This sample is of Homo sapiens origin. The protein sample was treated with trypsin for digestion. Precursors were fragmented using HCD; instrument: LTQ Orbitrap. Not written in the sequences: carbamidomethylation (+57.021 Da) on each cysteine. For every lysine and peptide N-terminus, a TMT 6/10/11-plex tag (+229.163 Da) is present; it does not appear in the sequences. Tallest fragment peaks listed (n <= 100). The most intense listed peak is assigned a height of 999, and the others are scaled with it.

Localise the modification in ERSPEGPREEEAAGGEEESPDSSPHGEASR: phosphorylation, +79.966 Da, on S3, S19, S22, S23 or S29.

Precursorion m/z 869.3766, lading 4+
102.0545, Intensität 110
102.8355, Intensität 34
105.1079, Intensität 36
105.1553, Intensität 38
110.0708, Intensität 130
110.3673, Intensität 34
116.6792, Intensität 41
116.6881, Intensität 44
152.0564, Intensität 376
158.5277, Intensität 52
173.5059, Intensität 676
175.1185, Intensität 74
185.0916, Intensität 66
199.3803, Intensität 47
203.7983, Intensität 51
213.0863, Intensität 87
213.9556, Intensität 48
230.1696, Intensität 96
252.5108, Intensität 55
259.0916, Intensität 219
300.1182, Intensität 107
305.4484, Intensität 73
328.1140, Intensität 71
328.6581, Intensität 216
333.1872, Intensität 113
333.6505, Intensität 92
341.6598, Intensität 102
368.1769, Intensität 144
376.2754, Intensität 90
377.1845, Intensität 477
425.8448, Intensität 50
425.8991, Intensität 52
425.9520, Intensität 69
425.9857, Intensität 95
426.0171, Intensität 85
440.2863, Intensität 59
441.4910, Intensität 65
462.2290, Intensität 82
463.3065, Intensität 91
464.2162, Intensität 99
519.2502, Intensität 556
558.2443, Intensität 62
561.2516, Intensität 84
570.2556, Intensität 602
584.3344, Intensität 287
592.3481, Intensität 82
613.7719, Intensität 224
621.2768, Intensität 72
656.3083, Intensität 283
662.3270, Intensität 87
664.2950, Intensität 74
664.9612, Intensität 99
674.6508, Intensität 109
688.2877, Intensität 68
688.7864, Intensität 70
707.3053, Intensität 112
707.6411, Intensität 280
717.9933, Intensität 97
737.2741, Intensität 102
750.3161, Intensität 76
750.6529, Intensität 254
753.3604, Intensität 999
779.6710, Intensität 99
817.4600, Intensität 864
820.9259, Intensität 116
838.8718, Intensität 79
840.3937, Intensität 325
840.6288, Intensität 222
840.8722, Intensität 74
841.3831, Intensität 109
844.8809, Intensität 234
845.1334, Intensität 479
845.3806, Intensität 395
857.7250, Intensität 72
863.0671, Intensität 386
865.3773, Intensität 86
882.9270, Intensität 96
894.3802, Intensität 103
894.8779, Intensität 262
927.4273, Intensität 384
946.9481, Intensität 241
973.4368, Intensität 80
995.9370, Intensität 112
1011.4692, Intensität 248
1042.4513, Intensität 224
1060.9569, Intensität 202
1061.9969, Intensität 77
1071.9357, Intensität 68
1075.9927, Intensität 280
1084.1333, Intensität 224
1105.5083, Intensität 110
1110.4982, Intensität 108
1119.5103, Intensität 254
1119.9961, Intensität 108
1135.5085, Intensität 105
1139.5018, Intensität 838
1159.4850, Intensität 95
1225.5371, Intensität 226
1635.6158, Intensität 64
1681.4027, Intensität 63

Ion evidence (y12++ at 613.7719, b17+++ at 707.3053 and b16++ at 995.9370) fits S3, not S19. On the basis of y11++ at 570.2556, y9 at 927.4273 and y11 at 1139.5018, the site that fits is S3, not S22. Take y11++ at 570.2556, y9 at 927.4273 and y11 at 1139.5018: this evidence fits S3 and not S23. The site is S3: ERS[Phospho]PEGPREEEAAGGEEESPDSSPHGEASR.

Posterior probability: 99%
Peak labels: imm E 102.0545 | imm H 110.0708 | y1 175.1185 | int. SP 185.0916 | int. PD 213.0863 | cleaved tag 230.1696 | int. EE 259.0916 | int. SPD 300.1182 | y6++ 328.6581 | y3 333.1872 | b3++ 341.6598 | y7-H2O++ 368.1769 | y7++ 377.1845 | y4 462.2290 | y9++ 464.2162 | y5 519.2502 | y11-H2O++ 561.2516 | y11++ 570.2556 | b3-H3PO4 584.3344 | y12++ 613.7719 | b15+++ 621.2768 | y6 656.3083 | b16+++ 664.2950 | b17+++ 707.3053 | b17+++ isotope 707.6411 | b18+++ 750.3161 | y7 753.3604 | b12++ 838.8718 | y8 840.3937 | prec-H3PO4++++ 844.8809 | prec-H3PO4++++ isotope 845.1334 | prec-H3PO4++++ 2nd isotope 845.3806 | y9 927.4273 | b16-H3PO4++ 946.9481 | b16++ 995.9370 | b17-H3PO4++ 1011.4692 | y10 1042.4513 | b18-H3PO4++ 1075.9927 | b19-H3PO4++ 1119.5103 | y11 1139.5018 | b19-H2O++ 1159.4850 | b21-H3PO4++ 1225.5371